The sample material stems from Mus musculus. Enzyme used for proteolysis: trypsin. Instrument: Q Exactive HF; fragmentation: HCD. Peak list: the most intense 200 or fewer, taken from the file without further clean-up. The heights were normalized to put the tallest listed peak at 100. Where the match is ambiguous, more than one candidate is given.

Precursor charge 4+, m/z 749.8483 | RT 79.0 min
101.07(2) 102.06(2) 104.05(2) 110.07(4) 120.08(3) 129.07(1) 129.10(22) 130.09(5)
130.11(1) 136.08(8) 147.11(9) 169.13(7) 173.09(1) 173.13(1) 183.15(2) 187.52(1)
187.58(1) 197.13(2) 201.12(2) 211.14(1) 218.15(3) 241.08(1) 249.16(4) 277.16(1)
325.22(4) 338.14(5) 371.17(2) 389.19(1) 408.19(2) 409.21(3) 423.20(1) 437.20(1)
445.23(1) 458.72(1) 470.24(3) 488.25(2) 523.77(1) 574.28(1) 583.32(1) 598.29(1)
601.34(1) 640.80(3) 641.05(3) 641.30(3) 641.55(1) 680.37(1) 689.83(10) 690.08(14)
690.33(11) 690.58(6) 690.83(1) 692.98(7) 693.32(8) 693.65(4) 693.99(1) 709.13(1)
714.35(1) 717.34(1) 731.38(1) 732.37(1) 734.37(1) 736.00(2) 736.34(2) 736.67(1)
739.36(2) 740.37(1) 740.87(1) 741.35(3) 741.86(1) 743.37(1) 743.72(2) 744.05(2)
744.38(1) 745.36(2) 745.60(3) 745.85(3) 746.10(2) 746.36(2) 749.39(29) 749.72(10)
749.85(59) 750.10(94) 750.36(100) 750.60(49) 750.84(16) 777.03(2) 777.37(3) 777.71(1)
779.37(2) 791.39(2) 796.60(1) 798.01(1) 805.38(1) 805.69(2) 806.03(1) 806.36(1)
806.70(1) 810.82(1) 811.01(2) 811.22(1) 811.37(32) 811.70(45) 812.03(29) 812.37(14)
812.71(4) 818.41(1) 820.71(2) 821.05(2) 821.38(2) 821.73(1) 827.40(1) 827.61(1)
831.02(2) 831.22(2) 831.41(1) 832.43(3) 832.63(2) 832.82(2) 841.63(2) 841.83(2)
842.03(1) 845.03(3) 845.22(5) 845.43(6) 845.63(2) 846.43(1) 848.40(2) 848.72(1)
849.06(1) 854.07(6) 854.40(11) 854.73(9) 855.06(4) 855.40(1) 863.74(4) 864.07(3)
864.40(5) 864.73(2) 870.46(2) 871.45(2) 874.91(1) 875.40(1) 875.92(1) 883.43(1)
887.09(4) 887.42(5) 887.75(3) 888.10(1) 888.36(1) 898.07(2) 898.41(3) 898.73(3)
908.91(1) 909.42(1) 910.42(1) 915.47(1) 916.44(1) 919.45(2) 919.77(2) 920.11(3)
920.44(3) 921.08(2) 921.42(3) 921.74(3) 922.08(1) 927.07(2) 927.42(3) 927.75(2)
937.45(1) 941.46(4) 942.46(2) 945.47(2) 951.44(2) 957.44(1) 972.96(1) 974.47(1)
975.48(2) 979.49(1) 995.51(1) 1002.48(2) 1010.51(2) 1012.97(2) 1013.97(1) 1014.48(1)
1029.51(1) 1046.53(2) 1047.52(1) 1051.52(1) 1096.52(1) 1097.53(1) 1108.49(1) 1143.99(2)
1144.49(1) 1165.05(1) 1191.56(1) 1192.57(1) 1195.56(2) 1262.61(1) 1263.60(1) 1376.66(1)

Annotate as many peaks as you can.
147.11: y1+
218.15: y2+
408.19: y4+
888.36: y8+
874.91: y16++
692.98: y19+++
736.00: y20+++
811.37: y22+++
854.07: y23+++
887.09: y24+++
919.45: y25+++
689.83: y25++++
241.08: b2+
338.14: b3+
437.20: b4+
791.39: b7+
690.33: b12++
574.28: b15+++
1165.05: b21++
777.03: b21+++
820.71: b22+++
863.74: b23+++
898.07: b24+++
927.07: b25+++
129.10: y1-H2O+
130.09: y1-NH3+
201.12: y2-NH3+
937.45: b17-NH3++
972.96: b18-NH3++
409.21: a4+
745.36: precursor-H2O++++
745.60: precursor-NH3++++
749.85: precursor++++
325.22: internal-PVK
680.37: internal-PVKPEE
101.07: immonium Q
102.06: immonium E
104.05: immonium M
120.08: immonium F
136.08: immonium Y
130.11: y1-H2O+ isotope
690.08: y25++++ isotope
690.83: b12++ isotope
693.32: y19+++ isotope
693.65: y19+++ 2nd isotope
693.99: y19+++ 3rd isotope
736.34: y20+++ isotope
736.67: y20+++ 2nd isotope
745.85: precursor-NH3++++ isotope
746.10: precursor-NH3++++ 2nd isotope
746.36: precursor-NH3++++ 3rd isotope
750.10: precursor++++ isotope
777.37: b21+++ isotope
777.71: b21+++ 2nd isotope
811.70: y22+++ isotope
812.03: y22+++ 2nd isotope
812.37: y22+++ 3rd isotope
821.05: b22+++ isotope
821.38: b22+++ 2nd isotope
854.40: y23+++ isotope
854.73: y23+++ 2nd isotope
855.06: y23+++ 3rd isotope
864.07: b23+++ isotope
864.40: b23+++ 2nd isotope
875.40: y16++ isotope
898.41: b24+++ isotope

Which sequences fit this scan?
(pyro)-QEPVKPEEGRDMANRIGAFGYMECSAK
Certainty: almost certain, 99%
Alternatives: none